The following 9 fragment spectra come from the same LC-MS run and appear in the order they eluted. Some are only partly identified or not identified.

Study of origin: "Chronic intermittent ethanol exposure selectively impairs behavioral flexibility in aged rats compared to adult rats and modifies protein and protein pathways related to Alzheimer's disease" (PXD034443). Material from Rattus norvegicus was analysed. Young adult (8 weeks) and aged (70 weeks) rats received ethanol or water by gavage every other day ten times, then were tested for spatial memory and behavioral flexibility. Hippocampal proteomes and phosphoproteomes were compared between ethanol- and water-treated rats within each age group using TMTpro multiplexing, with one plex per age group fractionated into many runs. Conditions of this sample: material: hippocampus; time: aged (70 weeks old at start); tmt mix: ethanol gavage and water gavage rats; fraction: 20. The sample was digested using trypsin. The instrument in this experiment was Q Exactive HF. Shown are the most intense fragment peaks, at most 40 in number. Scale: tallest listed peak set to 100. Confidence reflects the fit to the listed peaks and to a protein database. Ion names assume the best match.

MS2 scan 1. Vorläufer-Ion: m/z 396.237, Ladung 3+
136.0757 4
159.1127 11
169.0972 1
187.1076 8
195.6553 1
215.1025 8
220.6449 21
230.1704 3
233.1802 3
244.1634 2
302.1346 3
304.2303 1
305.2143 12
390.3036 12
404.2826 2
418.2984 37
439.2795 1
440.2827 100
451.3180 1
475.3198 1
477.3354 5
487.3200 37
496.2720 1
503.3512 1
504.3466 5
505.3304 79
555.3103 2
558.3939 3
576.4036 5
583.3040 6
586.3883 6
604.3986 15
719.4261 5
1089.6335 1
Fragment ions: none made
Suggested sequence: unknown

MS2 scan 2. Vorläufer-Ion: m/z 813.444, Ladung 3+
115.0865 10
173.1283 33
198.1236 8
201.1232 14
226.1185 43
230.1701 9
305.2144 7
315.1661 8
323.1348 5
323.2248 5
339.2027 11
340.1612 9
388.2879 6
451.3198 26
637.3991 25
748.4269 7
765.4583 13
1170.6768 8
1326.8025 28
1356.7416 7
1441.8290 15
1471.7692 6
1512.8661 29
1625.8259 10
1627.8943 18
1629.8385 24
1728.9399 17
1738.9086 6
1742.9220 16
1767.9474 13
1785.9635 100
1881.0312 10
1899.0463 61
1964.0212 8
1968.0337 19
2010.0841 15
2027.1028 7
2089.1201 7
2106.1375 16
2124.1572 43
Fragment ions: none made
Suggested sequence: unknown

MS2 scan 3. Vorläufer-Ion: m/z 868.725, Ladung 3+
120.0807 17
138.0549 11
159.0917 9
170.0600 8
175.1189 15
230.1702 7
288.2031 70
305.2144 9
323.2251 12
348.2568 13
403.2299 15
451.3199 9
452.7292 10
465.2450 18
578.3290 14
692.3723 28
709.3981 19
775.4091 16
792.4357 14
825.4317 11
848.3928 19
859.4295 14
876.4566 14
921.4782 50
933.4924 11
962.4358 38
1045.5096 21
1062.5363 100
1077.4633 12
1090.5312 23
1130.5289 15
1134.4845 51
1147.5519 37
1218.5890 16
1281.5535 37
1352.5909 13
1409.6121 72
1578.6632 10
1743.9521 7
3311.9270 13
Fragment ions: none made
Suggested sequence: no reliable match

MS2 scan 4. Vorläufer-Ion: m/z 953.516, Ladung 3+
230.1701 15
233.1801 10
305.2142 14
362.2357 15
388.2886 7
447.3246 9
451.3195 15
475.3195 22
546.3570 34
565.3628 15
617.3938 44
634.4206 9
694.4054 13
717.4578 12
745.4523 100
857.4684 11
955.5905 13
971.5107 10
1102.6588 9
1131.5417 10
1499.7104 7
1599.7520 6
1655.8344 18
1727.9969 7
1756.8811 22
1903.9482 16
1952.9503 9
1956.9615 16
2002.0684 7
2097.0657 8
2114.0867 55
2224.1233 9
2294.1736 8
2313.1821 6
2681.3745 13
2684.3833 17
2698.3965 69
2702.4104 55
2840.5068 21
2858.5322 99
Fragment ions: none made
Suggested sequence: no reliable match

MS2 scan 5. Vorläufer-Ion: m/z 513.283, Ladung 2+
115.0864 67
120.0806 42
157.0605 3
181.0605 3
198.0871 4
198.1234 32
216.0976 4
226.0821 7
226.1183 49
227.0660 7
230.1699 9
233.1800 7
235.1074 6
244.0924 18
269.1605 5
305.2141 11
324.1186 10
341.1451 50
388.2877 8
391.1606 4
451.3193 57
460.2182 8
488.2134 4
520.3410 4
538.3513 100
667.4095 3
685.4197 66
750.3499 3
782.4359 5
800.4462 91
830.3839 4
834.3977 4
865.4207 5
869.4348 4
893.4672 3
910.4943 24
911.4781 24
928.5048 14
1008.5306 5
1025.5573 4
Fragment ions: none made
Suggested sequence: no reliable match

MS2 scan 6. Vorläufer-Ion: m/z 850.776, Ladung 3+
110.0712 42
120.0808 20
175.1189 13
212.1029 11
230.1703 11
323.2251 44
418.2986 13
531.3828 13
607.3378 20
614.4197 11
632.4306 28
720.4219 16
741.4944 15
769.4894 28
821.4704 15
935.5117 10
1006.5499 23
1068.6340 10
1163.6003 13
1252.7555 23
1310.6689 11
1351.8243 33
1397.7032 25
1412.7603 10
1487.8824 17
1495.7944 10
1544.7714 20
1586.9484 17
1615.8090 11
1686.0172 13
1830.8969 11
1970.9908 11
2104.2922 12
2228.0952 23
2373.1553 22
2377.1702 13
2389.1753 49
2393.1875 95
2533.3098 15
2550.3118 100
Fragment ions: none made
Suggested sequence: none found

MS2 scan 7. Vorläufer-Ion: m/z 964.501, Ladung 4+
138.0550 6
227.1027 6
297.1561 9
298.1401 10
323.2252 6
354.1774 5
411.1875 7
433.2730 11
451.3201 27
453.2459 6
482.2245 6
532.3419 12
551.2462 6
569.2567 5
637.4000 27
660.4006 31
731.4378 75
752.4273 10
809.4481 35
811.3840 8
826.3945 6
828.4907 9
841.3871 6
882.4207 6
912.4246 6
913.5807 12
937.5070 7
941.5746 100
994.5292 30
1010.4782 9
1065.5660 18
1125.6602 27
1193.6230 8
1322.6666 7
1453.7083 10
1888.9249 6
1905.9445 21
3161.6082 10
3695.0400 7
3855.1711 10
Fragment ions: none made
Suggested sequence: unassigned

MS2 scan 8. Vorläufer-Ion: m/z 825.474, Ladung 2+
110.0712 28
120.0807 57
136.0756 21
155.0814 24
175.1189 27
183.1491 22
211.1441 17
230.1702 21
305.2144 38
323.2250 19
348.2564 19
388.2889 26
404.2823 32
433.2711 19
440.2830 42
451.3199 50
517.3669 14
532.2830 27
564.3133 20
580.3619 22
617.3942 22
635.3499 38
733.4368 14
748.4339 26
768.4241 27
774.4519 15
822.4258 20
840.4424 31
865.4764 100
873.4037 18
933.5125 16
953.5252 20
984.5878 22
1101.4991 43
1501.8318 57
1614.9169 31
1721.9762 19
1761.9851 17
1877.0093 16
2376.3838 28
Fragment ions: none made
Suggested sequence: not identified

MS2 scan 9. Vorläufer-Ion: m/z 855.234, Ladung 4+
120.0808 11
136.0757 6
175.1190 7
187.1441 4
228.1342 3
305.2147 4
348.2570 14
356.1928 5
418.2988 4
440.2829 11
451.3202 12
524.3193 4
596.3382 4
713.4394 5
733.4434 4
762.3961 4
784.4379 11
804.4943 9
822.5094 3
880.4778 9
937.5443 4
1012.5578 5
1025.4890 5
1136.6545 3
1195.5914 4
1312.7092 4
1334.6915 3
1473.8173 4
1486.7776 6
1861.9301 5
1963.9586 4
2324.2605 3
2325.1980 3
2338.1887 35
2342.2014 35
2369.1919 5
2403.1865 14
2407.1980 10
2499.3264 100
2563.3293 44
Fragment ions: none made
Suggested sequence: unassigned